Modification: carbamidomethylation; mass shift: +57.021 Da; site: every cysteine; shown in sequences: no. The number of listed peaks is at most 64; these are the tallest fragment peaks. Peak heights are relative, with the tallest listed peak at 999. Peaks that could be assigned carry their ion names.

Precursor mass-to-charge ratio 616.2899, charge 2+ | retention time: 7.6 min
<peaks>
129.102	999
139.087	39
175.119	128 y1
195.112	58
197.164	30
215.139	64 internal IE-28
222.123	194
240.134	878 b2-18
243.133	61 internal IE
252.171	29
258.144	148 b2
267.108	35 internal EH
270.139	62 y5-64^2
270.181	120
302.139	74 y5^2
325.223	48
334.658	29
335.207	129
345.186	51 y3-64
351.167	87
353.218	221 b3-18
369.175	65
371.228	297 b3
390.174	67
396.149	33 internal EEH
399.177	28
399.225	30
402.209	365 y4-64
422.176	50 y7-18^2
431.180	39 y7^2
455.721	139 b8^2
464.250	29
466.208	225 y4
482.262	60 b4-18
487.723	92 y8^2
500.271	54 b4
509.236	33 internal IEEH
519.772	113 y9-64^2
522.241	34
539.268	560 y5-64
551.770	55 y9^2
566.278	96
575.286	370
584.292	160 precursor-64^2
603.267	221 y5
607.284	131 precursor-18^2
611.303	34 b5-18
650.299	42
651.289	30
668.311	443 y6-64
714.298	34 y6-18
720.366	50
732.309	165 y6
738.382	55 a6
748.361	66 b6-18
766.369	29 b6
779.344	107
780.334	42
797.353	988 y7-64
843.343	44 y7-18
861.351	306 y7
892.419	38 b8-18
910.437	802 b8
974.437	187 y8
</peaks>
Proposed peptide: EKIEEHGSM[+15.9949]R
Est. probability: 0.99
Chemical formula: C49H82N16O19S | Theoretical neutral mass: 1230.5663 Da | Mass error: -0.8 ppm | Share of listed intensity explained: 73% | Cleavages seen: 8 of 9

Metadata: The sample material stems from Mus musculus. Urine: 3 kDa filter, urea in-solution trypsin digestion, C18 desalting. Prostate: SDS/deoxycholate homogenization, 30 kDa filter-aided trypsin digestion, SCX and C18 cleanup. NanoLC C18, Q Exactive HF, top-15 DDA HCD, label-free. Experimental condition: material: urine; treatment: untreated (before hormone pellet); time: 0 weeks. Digested with trypsin. Ions fragmented via HCD.